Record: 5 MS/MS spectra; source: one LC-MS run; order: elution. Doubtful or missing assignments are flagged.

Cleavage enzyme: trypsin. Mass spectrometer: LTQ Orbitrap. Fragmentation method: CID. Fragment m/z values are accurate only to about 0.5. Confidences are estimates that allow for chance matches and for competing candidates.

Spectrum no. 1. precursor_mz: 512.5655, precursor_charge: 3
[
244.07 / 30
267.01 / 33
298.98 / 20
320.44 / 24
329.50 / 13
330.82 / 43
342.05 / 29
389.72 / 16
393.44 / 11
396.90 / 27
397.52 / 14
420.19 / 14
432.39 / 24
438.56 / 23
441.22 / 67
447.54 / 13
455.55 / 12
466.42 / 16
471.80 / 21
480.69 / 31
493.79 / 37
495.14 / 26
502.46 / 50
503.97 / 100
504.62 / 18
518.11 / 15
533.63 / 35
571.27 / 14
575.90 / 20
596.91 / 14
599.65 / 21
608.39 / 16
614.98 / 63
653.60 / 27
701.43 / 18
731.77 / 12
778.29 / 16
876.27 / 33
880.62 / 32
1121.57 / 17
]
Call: C[Carbamidomethyl]FPQMDPAERER
Posterior probability: 0.85
Peak assignments: y(10)^2 (614.98), y(8)^2 (502.46), y(5)^2 (330.82), b(7) (876.27), b(7)^2 (438.56), y(4)-H2O (571.27)

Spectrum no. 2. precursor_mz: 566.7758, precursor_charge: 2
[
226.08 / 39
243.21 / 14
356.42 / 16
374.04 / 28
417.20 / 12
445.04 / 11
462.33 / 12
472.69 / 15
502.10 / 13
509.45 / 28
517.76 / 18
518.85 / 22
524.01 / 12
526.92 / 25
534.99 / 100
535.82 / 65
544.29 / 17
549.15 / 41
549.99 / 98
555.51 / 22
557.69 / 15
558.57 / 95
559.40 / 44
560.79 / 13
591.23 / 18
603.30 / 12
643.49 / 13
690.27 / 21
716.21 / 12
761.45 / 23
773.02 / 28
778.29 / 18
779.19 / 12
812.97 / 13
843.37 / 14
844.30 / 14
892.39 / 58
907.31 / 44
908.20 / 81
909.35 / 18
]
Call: no peptide assigned

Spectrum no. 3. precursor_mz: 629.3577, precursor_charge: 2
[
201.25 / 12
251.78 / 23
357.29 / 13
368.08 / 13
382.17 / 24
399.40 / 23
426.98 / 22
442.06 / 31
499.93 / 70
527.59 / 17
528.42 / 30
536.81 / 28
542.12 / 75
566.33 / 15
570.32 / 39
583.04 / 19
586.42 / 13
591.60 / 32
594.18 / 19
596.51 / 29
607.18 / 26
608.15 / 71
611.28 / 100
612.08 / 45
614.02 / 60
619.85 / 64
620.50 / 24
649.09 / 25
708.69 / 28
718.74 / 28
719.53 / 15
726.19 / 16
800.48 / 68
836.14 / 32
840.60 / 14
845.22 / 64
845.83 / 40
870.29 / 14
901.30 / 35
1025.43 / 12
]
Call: VGTVTPDVATAVK
Posterior probability: 0.40
Peak assignments: y(8) (800.48), y(9) (901.30), prec-H2O^2 (620.50), b(9) (840.60), b(4) (357.29)

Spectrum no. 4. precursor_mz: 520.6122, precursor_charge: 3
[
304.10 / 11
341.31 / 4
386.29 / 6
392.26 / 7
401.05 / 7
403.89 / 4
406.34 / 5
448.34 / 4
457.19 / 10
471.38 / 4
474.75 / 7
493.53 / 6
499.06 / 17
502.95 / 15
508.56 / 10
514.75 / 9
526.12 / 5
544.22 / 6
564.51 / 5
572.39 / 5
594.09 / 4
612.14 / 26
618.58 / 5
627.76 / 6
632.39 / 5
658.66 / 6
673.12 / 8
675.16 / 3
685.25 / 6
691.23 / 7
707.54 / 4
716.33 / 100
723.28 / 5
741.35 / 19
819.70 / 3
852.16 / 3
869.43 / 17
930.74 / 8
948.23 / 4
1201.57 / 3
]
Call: EKQGDSAGATLARQK
Posterior probability: 0.40
Peak assignments: y(6) or b(7) (716.33), prec-H2O^3 (514.75), b(3) (386.29)

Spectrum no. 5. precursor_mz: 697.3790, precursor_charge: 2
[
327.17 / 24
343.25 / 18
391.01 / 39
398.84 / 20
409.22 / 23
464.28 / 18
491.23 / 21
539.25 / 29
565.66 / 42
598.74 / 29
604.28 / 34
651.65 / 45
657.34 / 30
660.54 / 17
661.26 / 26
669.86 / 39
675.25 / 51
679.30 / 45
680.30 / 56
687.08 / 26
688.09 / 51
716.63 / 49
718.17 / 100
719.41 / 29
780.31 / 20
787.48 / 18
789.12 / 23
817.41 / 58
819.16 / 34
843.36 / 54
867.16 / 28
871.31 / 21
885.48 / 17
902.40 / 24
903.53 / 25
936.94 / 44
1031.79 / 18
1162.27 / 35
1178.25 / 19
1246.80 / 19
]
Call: TLLYAINGGVDEK picked at isotope +1
Posterior probability: 0.75
Peak assignments: y(7) (718.17), prec-H2O^2 (688.09), b(6) (675.25), y(3) (391.01), y(6) (604.28), b(6)-H2O (657.34), b(9) (903.53), y(9) (902.40), b(7) (789.12), b(4) (491.23), b(9)-H2O or y(9)-NH3 (885.48)